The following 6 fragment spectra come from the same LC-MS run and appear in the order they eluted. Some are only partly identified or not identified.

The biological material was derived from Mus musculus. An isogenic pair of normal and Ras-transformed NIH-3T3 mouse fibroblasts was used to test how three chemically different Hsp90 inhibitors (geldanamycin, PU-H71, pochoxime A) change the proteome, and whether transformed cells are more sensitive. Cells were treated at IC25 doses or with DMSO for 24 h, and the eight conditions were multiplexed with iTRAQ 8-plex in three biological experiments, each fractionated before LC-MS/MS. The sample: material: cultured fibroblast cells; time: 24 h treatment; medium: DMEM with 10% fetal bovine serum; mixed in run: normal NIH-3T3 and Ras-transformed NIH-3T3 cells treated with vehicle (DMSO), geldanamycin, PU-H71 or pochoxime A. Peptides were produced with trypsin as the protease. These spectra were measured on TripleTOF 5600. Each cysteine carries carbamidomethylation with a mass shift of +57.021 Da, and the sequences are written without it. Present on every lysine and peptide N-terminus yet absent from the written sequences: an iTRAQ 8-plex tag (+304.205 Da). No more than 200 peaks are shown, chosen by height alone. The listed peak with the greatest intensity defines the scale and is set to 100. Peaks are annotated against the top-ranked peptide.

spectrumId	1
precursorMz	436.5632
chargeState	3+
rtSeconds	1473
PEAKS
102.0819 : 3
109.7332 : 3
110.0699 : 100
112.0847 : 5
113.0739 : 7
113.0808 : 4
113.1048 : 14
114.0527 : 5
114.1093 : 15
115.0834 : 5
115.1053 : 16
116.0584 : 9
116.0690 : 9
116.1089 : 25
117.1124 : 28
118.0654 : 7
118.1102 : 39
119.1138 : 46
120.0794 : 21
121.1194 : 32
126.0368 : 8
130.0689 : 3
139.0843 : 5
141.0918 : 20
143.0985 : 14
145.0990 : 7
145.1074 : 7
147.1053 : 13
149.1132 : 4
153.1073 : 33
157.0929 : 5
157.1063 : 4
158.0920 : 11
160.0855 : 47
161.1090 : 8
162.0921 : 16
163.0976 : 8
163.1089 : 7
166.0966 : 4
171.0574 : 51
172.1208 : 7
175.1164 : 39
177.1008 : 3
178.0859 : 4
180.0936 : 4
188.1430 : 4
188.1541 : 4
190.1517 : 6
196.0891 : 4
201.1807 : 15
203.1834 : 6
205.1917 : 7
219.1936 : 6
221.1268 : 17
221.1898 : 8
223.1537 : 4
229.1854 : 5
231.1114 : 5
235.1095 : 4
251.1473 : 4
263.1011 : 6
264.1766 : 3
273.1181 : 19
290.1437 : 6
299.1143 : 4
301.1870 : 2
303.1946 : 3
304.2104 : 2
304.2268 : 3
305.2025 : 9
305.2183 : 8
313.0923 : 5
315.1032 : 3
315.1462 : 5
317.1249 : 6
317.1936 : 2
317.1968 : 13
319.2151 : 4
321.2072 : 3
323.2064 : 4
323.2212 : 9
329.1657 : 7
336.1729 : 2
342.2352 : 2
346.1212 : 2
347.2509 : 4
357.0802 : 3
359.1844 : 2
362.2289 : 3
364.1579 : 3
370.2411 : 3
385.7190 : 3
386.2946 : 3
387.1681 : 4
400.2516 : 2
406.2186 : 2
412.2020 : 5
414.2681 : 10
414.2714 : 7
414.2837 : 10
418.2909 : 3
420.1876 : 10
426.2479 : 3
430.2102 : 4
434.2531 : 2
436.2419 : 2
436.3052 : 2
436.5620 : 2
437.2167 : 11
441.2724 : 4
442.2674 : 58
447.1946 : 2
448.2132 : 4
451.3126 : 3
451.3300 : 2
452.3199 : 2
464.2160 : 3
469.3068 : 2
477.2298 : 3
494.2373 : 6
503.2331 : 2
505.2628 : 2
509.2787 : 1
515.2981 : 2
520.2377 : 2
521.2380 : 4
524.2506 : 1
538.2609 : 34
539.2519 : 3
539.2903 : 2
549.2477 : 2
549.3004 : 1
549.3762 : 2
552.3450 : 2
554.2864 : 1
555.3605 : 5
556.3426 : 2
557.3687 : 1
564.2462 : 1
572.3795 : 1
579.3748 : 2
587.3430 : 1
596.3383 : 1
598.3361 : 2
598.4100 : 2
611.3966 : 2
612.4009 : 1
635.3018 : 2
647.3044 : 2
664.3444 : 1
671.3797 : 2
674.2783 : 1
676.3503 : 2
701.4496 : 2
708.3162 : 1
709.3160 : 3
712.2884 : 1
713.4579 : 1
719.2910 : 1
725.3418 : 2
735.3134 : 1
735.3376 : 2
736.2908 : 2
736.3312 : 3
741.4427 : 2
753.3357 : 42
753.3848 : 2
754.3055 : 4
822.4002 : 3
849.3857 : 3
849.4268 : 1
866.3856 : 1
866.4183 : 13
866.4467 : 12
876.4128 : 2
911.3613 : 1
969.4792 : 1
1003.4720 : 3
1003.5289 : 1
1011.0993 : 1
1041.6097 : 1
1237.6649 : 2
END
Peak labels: no ion series assigned
Suggested sequence: not identified
Measured neutral mass: 1306.668 Da

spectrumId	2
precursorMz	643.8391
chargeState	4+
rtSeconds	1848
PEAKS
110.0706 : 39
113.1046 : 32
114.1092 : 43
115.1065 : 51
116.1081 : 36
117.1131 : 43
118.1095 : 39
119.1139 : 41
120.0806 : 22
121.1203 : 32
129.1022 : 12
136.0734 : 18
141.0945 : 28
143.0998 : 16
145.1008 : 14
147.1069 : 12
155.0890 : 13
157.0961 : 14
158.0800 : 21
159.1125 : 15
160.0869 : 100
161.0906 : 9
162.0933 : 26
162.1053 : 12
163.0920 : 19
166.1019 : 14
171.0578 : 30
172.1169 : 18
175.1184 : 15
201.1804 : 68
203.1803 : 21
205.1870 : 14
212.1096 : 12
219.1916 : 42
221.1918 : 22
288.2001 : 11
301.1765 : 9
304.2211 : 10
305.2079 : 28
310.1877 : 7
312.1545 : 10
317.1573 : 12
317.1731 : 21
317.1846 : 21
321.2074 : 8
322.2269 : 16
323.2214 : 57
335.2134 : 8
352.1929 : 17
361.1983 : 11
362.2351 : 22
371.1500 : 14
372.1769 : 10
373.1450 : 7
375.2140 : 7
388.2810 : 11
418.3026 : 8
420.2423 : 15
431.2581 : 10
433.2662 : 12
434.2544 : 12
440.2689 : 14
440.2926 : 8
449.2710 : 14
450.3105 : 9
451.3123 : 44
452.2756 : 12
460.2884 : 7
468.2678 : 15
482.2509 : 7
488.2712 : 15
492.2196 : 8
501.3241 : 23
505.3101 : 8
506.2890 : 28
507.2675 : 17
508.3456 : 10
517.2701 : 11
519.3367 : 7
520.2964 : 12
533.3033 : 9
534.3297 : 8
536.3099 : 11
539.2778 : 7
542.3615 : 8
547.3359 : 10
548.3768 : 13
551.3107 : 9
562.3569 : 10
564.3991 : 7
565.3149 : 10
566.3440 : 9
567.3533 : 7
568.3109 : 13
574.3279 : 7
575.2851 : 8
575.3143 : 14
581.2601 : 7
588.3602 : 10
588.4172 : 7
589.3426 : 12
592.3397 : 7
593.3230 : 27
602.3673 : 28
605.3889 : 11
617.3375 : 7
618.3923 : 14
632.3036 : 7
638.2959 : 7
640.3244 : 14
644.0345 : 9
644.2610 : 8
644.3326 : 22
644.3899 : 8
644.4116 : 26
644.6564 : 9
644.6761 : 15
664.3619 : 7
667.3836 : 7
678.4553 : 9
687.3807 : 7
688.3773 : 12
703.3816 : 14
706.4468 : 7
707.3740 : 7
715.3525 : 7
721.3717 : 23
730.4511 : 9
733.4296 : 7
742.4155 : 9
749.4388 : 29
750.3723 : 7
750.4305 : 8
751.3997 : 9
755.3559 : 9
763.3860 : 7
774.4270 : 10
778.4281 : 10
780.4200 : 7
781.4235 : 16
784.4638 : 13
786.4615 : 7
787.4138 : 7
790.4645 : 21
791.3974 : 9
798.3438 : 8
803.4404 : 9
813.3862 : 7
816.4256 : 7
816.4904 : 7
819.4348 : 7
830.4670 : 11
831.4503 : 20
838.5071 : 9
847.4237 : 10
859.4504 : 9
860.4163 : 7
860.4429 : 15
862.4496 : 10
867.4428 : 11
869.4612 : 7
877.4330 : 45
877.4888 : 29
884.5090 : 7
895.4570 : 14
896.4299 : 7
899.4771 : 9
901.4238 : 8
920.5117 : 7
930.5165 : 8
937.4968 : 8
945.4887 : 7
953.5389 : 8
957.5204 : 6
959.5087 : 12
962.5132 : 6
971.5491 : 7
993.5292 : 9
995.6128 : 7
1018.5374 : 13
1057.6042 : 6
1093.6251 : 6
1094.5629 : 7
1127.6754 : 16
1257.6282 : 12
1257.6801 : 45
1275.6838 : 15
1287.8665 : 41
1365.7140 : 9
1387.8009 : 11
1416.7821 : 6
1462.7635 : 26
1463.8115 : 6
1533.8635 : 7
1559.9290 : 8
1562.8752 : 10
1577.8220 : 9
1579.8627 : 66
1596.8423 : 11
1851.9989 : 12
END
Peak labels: 113.1046 tag reporter, 114.1092 tag reporter, 115.1065 tag reporter, 116.1081 tag reporter, 117.1131 tag reporter, 118.1095 tag reporter, 119.1139 tag reporter, 121.1203 tag reporter, 136.0734 immonium Y, 362.2351 b1, 431.2581 b2-18, 449.2710 b2, 451.3123 y1, 452.2756 b7(2+), 488.2712 b3-18, 506.2890 b3, 763.3860 y11(2+), 830.4670 y4, 1018.5374 y6, 1257.6801 y9-18, 1275.6838 y9
Suggested sequence: GSGLGARGSSYGVTSTESYK
Confidence: likely, 80%
Measured neutral mass: 2571.327 Da

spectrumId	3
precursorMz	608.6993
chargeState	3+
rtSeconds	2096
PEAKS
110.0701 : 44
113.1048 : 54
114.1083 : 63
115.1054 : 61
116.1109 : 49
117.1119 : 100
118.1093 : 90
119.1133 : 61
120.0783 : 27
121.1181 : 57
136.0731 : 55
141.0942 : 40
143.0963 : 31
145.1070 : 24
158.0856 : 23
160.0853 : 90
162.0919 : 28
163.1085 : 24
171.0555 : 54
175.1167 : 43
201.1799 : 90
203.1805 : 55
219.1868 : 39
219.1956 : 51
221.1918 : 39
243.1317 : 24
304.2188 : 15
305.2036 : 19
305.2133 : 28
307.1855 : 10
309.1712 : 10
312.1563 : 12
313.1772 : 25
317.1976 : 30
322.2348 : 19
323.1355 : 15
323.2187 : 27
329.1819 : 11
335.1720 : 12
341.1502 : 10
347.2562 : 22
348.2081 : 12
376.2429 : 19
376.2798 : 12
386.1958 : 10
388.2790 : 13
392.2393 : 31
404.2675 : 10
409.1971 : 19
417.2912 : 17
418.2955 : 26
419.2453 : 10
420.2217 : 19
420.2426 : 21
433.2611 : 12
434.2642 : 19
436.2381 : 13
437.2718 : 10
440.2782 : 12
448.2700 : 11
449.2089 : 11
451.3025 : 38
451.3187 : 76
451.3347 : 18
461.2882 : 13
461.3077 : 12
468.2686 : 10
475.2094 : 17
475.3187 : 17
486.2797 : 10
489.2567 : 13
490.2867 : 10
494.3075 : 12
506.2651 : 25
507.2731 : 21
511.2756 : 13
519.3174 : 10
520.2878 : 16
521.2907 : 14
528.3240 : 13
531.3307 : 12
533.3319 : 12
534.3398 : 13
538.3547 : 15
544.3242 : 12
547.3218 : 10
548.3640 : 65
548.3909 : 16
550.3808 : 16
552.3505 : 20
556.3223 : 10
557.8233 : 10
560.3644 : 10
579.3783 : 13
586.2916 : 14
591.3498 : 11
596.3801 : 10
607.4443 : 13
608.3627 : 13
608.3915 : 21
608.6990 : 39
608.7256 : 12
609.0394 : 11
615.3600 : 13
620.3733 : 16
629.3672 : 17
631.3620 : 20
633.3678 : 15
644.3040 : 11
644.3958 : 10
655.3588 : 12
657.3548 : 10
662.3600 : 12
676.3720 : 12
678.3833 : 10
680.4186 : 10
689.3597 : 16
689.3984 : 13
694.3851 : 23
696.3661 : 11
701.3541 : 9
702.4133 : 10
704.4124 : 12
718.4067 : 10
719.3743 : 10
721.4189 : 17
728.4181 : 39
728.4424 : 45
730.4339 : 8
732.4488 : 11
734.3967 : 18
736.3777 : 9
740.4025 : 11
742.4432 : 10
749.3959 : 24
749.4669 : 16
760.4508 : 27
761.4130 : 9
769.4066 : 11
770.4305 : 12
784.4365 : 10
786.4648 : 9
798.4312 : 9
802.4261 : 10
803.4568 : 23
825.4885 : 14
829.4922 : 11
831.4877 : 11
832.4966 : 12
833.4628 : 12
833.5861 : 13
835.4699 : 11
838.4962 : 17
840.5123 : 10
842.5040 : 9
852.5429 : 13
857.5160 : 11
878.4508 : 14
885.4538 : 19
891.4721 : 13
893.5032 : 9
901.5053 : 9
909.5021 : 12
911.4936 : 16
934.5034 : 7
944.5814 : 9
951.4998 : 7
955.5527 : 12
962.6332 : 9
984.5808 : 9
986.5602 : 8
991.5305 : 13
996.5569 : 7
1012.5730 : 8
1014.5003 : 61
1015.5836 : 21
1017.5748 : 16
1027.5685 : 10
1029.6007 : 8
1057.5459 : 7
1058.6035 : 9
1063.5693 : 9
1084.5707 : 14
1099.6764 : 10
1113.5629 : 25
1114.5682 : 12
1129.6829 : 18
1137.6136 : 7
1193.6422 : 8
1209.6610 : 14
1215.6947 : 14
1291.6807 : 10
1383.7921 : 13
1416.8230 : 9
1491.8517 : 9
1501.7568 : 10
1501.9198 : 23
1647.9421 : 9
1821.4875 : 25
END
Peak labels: no ion series assigned
Suggested sequence: not identified
Measured neutral mass: 1823.076 Da

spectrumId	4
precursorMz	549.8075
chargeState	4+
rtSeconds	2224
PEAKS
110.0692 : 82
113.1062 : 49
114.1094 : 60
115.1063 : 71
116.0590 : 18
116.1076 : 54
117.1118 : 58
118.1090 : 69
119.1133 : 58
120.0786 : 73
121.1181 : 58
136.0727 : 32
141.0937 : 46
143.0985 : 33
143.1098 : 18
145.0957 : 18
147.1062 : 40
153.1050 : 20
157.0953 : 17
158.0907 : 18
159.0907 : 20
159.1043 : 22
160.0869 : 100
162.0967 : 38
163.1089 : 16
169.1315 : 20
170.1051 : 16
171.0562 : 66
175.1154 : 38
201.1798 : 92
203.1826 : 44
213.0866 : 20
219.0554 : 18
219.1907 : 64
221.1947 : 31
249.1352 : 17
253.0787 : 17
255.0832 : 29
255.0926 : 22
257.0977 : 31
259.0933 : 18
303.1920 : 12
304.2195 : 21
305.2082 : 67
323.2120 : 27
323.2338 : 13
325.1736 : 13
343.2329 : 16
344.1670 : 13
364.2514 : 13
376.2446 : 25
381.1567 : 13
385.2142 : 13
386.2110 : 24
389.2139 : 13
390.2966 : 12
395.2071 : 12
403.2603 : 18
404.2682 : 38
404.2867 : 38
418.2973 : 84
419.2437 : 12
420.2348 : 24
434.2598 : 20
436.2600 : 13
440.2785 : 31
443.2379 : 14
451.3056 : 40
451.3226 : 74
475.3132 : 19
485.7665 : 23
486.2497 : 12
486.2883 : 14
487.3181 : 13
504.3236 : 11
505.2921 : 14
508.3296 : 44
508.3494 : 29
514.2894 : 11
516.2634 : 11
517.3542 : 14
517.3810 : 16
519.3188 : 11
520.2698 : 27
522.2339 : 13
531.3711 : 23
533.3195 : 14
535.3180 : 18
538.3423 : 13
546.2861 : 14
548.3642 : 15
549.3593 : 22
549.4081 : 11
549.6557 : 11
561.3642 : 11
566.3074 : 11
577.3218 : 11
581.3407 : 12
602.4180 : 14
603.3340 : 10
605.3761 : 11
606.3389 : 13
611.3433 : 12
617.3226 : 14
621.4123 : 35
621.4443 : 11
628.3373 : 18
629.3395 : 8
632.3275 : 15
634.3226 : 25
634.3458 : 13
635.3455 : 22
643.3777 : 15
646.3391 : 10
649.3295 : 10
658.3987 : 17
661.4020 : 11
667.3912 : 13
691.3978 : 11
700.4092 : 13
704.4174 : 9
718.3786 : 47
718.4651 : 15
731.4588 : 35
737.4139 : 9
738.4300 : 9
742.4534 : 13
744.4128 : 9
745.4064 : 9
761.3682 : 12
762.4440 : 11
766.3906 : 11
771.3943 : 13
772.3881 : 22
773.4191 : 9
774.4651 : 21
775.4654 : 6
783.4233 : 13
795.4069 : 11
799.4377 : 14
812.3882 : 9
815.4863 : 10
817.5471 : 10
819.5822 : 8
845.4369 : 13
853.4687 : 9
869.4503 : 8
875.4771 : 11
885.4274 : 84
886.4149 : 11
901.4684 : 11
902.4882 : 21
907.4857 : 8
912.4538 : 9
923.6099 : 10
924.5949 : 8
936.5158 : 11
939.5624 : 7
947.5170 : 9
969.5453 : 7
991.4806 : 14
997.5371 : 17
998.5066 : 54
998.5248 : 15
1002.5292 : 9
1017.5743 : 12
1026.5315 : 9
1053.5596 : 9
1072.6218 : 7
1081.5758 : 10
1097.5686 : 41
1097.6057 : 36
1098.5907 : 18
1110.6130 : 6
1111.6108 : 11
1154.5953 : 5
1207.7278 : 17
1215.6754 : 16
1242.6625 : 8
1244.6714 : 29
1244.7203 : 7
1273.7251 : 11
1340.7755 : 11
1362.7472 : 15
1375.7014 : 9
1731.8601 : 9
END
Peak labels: no ion series assigned
Suggested sequence: none found
Measured neutral mass: 2195.201 Da

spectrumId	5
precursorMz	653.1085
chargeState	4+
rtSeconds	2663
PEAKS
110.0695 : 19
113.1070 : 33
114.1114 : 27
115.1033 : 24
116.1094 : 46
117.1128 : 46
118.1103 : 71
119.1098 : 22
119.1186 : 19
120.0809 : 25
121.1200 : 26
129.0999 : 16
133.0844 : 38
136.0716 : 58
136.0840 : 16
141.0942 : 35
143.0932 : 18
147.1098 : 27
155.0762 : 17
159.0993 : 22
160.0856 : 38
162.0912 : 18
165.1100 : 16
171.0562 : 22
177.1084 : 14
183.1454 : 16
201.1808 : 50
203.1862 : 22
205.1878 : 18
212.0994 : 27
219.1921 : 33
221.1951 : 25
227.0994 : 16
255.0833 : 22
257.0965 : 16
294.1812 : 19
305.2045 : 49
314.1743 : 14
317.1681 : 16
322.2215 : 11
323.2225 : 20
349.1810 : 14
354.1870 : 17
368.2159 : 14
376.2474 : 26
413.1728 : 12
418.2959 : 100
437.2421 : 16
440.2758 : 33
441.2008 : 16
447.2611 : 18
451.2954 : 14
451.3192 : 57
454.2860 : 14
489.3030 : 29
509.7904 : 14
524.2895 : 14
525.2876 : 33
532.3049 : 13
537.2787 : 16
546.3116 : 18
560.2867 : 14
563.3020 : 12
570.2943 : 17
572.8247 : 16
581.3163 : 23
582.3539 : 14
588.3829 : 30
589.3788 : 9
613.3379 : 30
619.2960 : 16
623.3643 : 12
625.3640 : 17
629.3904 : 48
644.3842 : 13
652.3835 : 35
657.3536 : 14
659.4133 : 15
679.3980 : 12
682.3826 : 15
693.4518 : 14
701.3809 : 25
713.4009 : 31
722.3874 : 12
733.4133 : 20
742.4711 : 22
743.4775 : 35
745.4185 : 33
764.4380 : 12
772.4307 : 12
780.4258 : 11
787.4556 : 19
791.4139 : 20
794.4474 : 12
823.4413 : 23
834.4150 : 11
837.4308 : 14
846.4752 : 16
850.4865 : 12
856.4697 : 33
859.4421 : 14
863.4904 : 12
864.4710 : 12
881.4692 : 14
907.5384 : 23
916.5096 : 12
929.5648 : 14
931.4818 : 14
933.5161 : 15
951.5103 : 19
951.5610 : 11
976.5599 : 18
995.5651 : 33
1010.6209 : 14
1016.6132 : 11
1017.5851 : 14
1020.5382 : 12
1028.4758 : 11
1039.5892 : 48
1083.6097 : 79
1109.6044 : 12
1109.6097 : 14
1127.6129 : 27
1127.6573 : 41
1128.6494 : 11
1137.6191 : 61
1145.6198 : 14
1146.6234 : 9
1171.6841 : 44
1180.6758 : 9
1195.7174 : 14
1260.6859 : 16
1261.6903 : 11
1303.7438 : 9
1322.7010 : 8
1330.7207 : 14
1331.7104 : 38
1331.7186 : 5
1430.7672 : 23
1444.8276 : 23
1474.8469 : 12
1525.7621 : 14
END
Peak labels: no ion series assigned
Suggested sequence: no confident match
Measured neutral mass: 2608.405 Da

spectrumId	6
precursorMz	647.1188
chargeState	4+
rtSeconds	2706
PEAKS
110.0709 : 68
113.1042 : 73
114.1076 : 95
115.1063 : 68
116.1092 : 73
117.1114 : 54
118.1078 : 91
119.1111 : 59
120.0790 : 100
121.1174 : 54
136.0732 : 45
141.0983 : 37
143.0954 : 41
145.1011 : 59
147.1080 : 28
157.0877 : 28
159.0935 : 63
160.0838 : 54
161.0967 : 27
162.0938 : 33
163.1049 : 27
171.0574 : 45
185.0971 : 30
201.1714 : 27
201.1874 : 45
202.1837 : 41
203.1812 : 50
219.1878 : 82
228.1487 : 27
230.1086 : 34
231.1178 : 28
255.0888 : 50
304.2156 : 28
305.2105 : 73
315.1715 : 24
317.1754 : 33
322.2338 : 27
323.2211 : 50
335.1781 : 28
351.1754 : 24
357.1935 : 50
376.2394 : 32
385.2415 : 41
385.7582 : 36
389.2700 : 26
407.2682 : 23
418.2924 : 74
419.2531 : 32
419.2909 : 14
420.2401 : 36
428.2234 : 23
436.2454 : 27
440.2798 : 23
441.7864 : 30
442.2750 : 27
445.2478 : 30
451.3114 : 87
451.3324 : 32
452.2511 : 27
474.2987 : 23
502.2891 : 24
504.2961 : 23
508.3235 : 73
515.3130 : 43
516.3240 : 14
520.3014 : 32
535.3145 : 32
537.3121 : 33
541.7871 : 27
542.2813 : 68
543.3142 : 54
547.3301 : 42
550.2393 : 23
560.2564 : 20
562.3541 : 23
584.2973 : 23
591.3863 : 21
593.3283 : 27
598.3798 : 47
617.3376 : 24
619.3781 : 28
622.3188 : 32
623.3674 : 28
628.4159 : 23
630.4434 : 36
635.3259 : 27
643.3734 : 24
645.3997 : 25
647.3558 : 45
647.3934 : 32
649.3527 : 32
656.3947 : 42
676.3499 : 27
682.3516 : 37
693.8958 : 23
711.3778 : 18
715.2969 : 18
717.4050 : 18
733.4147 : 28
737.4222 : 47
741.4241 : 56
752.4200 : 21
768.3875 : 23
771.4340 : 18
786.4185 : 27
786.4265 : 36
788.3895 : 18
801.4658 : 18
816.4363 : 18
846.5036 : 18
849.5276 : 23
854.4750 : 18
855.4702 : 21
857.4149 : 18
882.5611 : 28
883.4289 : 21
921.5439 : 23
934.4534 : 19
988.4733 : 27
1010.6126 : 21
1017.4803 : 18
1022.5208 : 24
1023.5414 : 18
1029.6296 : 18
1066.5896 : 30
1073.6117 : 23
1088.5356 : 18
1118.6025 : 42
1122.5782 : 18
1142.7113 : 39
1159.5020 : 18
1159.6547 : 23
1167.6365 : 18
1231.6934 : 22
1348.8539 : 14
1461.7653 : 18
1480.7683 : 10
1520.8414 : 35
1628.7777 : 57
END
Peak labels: no ion series assigned
Suggested sequence: unidentified
Measured neutral mass: 2584.446 Da